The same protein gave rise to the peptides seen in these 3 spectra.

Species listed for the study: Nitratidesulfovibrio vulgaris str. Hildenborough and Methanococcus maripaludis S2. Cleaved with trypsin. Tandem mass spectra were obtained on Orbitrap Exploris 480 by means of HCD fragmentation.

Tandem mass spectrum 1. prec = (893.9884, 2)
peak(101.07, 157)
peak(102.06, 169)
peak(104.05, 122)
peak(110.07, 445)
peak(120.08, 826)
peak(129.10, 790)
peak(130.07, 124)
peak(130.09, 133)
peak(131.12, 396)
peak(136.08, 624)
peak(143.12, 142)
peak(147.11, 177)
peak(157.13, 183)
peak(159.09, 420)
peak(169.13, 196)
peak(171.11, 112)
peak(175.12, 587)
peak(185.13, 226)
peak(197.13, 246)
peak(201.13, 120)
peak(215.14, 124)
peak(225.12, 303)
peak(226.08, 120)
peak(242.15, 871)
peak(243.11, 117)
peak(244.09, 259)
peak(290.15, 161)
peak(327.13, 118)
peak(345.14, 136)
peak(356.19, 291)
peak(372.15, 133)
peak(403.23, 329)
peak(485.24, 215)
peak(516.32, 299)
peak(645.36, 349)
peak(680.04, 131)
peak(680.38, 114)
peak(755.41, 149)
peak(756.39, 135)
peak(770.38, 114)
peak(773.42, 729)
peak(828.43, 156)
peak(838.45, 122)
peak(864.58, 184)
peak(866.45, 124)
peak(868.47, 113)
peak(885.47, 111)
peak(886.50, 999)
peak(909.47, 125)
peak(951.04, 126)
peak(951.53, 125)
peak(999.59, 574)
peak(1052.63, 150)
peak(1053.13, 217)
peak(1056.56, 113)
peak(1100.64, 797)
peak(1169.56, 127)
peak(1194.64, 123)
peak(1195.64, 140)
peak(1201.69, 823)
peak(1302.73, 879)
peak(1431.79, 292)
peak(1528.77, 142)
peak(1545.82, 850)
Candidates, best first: {"IQNETTTLLQEILDR": 0.99}
Marked peaks:
y1: 175.12
y2: 290.15
y3: 403.23
y4: 516.32
y5: 645.36
y6: 773.42
y7: 886.50
y8: 999.59
y9: 1100.64
y10: 1201.69
y11: 1302.73
y12: 1431.79
y13: 1545.82
b2: 242.15
b3: 356.19
b4: 485.24
y6-H2O: 755.41
y6-NH3: 756.39
y14-H2O++: 828.43
b2-NH3: 225.12
b7-H2O: 770.38
parent-NH3++: 885.47
int. TL-H2O: 197.13
int. TL: 215.14
int. NE-H2O: 226.08
int. QN: 243.11
int. NE: 244.09
int. NET-H2O: 327.13
int. NET: 345.14
int. QNE: 372.15
imm(Q): 101.07
imm(E): 102.06

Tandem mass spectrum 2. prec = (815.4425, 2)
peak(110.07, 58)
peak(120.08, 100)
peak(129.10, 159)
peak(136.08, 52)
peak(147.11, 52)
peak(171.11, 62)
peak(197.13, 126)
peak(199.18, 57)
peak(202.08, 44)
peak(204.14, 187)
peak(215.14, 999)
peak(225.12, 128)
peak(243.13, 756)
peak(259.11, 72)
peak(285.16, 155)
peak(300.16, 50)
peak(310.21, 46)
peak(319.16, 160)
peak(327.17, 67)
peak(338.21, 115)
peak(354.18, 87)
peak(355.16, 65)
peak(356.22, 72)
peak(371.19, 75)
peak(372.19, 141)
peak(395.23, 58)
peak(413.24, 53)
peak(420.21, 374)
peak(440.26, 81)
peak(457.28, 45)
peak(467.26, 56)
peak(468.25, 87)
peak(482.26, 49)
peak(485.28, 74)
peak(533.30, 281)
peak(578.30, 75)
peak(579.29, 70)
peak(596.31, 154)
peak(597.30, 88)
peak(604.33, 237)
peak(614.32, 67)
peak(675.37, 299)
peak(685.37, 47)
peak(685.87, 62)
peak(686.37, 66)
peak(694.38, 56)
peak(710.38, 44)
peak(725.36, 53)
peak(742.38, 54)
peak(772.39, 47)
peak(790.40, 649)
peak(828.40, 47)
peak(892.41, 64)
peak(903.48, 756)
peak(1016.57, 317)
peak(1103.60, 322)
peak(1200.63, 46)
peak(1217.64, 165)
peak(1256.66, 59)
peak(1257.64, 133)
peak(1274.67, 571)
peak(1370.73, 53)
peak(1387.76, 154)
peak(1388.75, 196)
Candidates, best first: {"EIIGNSLIDAALTDGK": 0.99}
Marked peaks:
y1: 147.11
y2: 204.14
y3: 319.16
y4: 420.21
y5: 533.30
y6: 604.33
y7: 675.37
y8: 790.40
y9: 903.48
y10: 1016.57
y11: 1103.60
y12: 1217.64
y13: 1274.67
y14: 1387.76
y14++: 694.38
b2: 243.13
b3: 356.22
b4: 413.24
b6: 614.32
y1-H2O: 129.10
y8-H2O: 772.39
y13-H2O: 1256.66
y13-NH3: 1257.64
y14-NH3: 1370.73
y14-H2O++: 685.37
y14-NH3++: 685.87
b2-H2O: 225.12
b3-H2O: 338.21
b4-H2O: 395.23
b6-H2O: 596.31
b6-NH3: 597.30
a2: 215.14
int. IG: 171.11
int. NS: 202.08
int. GNS: 259.11
int. IGN: 285.16
int. IDA: 300.16
int. IDAA: 371.19
int. IGNS: 372.19
y14-NH3++ 13C: 686.37

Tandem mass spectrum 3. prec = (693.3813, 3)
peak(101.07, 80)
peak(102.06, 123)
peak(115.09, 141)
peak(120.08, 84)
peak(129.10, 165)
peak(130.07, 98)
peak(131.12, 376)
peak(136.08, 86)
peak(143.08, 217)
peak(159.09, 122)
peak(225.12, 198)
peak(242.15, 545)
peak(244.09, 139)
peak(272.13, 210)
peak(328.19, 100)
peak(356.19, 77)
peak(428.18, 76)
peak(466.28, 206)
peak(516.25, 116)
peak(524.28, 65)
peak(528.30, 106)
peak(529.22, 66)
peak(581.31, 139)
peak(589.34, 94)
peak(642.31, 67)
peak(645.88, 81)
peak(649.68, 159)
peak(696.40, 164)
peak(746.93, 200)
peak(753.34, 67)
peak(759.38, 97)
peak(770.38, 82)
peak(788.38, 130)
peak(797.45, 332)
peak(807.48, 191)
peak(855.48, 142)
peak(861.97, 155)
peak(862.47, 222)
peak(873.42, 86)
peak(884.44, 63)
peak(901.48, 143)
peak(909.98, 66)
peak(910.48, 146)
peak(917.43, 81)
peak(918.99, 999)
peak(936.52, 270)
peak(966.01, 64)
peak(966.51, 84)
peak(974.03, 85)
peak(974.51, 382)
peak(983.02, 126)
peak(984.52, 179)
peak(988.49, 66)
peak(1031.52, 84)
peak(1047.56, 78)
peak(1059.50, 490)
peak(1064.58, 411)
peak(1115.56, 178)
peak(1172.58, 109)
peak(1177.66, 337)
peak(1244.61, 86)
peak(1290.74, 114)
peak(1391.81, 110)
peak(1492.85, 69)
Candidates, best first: {"IQNETTTLLQEILDRYK": 0.99}
Marked peaks:
y3: 466.28
y4: 581.31
y6: 807.48
y7: 936.52
y8: 1064.58
y9: 1177.66
y9++: 589.34
y10: 1290.74
y10++: 645.88
y11: 1391.81
y11++: 696.40
y12: 1492.85
y12++: 746.93
y13++: 797.45
y14++: 861.97
y15++: 918.99
y16++: 983.02
b2: 242.15
b3: 356.19
b7: 788.38
b8: 901.48
b16++: 966.51
y1-H2O: 129.10
y8-NH3: 1047.56
y8-NH3++: 524.28
y15-H2O++: 909.98
y15-NH3++: 910.48
y16-H2O++: 974.03
y16-NH3++: 974.51
b2-NH3: 225.12
b8-NH3: 884.44
int. NE: 244.09
imm(Q): 101.07
imm(E): 102.06
imm(Y): 136.08
y14++ 13C: 862.47

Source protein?
Protein HflK (DVU_0684, Q72E94, Nitratidesulfovibrio vulgaris).

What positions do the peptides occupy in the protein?
EIIGNSLIDAALTDGK (198-213), IQNETTTLLQEILDR (216-230), IQNETTTLLQEILDRYK (216-232).

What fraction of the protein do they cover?
Coverage 9% (33/378 residues).